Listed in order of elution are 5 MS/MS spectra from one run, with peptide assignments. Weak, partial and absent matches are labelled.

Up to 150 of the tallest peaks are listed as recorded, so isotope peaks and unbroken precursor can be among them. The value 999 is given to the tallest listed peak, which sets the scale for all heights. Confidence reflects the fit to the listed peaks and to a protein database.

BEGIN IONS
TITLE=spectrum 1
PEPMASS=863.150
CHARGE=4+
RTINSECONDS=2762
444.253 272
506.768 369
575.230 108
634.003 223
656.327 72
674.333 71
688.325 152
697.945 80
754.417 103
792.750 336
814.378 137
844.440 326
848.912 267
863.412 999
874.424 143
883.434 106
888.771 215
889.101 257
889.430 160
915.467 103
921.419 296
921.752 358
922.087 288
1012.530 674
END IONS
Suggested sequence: EYIPGQPPLSQSSDSS(+79.97)PTRNSEPAGLETPEAK
Probability correct: 0.75
Also possible: none in contention
Peak assignments: y6 (674.33), y8 (844.44), y9 (915.47), y10 (1012.53), y10(2+) (506.77), y26(3+) (921.42), b6 (688.33), y6-H2O (656.33), y17-H3PO4(2+) (883.43), y26(3+) 13C (921.75), y26(3+) 13C2 (922.09)

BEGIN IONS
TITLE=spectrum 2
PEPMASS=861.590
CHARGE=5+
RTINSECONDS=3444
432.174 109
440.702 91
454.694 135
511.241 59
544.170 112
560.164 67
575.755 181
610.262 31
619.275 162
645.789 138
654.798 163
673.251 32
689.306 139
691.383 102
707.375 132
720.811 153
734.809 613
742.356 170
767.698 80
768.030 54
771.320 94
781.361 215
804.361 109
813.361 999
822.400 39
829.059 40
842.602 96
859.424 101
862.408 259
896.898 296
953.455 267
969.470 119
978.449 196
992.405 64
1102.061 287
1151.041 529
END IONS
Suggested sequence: DREGPTDHLESAC(+57.02)PLNLPLQNNHTAADMYLS(+79.97)PVRS(+79.97)PK
Probability correct: 0.55
Also possible: DREGPTDHLESAC(+57.02)PLNLPLQNNHTAADMY(+79.97)LSPVRS(+79.97)PK 0.10; DREGPTDHLESAC(+57.02)PLNLPLQNNHT(+79.97)AADMYLSPVRS(+79.97)PK 0.10; DREGPTDHLESAC(+57.02)PLNLPLQNNHTAADMY(+79.97)LS(+79.97)PVRSPK 0.05
Localization is not certain.
Peak assignments for the leading candidate: b7 (771.32), b8(2+) (454.69), b9(2+) (511.24), b10(2+) (575.76), b11(2+) (619.28), b12(2+) (654.80), b13(2+) (734.81), b16(2+) (896.90), b17(2+) (953.46), y20-H3PO4(2+) (1151.04), b11-H2O(2+) (610.26), b12-H2O(2+) (645.79)

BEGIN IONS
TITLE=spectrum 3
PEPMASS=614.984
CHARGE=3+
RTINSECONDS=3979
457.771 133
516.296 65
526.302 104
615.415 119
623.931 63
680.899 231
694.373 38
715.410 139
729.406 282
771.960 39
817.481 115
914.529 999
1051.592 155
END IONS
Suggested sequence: DSLS(+79.97)PVLHPSDLILTR
Probability correct: 0.85
Also possible: none in contention
Modified residues: phosphorylation on S4 | Bonds covered: 4 of 15
Peak assignments: y7 (817.48), y8 (914.53), y8(2+) (457.77), y9 (1051.59), y9(2+) (526.30), y12(2+) (680.90), y13-H3PO4(2+) (715.41), y14-H3PO4(2+) (771.96), b7-H3PO4 (694.37)

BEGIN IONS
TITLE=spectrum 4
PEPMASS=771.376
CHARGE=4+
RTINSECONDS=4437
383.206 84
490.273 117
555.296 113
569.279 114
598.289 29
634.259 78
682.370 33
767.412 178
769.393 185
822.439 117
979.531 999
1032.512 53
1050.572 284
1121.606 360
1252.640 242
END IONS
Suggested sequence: S(+79.97)KSLS(+79.97)PSLLGYQQPALMAAPLSLADAHR
Probability correct: 0.25
Also possible: SKS(+79.97)LS(+79.97)PSLLGYQQPALMAAPLSLADAHR 0.20; SKSLS(+79.97)PS(+79.97)LLGYQQPALMAAPLSLADAHR 0.20; S(+79.97)KS(+79.97)LSPSLLGYQQPALMAAPLSLADAHR 0.05
Localization is not certain.
Peak assignments for the leading candidate: y5 (569.28), y6 (682.37), y7 (769.39), y9 (979.53), y9(2+) (490.27), y10 (1050.57), y11 (1121.61), y12 (1252.64), y15(2+) (767.41), y16-H2O(2+) (822.44), b10-H3PO4 (1032.51), b11-H3PO4(2+) (598.29), internal PALMAA (555.30)

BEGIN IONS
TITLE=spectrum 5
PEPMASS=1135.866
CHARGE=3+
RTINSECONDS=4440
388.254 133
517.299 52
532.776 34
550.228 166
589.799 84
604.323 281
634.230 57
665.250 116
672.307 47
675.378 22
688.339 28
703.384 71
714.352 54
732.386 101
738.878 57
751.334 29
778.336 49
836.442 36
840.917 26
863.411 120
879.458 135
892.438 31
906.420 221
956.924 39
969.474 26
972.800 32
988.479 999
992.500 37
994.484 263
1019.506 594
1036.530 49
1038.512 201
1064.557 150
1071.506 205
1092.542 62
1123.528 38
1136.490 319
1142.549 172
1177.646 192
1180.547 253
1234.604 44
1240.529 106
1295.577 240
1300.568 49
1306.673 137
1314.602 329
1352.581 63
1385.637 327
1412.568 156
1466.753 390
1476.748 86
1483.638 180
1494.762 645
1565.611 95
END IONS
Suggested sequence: LTPRPSPSPMIESTPMSIAGDAT(+79.97)PLLDEMDR
Probability correct: 0.90
Also possible: none in contention
Modified residues: phosphorylation on T23 | Bonds covered: 11 of 30
Peak assignments: y4 (550.23), y5 (665.25), y6 (778.34), y8 (988.48), y10 (1240.53), y12 (1412.57), y13 (1483.64), b10 (1064.56), b10(2+) (532.78), b11 (1177.65), b12 (1306.67), b14 (1494.76), b25(2+) (1314.60), y9-H3PO4 (1071.51), y10-H3PO4 (1142.55), y13-H3PO4 (1385.64), b14-H2O (1476.75), b14-H2O(2+) (738.88)

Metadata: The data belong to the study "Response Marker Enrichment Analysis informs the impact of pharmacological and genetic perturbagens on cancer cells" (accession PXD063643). Sample: Homo sapiens. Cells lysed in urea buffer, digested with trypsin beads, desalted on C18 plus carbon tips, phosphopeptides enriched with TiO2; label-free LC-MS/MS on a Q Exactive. Recorded for this sample: strain: HL-60; material: acute myeloid leukaemia cell line cells; health: acute myeloid leukaemia; extract: phosphopeptide enrichment (TiO2). The protease here was trypsin. The instrument in this experiment was Q Exactive.